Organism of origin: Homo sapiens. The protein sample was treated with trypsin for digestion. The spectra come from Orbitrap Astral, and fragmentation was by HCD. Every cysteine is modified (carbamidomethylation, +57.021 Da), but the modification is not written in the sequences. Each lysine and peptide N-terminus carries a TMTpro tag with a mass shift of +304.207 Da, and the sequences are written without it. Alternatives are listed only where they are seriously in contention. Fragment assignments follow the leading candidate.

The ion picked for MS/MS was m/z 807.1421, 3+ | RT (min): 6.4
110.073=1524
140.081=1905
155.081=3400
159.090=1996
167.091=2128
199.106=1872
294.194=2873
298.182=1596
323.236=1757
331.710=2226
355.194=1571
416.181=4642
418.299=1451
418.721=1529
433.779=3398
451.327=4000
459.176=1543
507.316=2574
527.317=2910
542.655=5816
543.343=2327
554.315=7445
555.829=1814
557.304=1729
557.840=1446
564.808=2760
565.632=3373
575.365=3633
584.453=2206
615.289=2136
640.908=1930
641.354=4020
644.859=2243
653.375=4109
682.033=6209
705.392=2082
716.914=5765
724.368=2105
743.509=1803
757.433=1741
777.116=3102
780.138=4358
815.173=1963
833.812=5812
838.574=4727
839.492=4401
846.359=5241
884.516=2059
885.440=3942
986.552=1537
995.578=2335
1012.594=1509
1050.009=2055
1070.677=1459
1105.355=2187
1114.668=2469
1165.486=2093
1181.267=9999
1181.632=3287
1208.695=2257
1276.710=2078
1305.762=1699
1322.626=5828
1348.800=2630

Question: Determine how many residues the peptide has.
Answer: A total of 13 residues.

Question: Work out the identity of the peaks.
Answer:
451.327	y(1)
884.516	y(5)
1208.695	y(8)
1305.762	y(9)
653.375	y(9)++
433.779	b(2)++
507.316	b(3)++
1114.668	b(4)
557.840	b(4)++
839.492	b(10)++
644.859	y(9)-NH3++
838.574	a(2)

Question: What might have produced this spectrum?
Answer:
1) KEFTPPVQAAYQK 99%

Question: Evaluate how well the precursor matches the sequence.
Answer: The mass error is -2.0 ppm, as the calculated m/z is 807.1437.

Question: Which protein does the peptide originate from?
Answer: Hemoglobin subunit beta (HBB, P68871), residues 121 to 133.

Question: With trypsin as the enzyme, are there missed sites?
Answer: 1, C-terminal to K1.